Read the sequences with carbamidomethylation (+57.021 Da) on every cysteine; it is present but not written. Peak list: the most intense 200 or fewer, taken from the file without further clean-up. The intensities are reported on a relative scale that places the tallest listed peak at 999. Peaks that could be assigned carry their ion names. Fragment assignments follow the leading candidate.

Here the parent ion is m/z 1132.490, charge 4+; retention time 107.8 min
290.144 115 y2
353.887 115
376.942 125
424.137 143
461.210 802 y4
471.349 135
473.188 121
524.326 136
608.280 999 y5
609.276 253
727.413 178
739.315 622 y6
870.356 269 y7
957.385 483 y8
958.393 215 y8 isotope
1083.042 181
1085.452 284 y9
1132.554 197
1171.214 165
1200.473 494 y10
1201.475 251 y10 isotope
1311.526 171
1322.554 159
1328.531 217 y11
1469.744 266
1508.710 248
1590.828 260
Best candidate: AREGVMEFLLANHPLDCPICDQGGECDLQDQSMMFGNDR isolated at M+1
Posterior probability: 45%
Next best: AREGVMEFLLAN[+0.9840]HPLDCPICDQGGECDLQDQSMMFGNDR [10%]
Deamidation and a 13C precursor both add about 1 Da.
Neutral mass: 4525.931 Da (M+1 peak)

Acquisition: Source organism: Homo sapiens. Digestion: trypsin. Peptide fragmentation: HCD.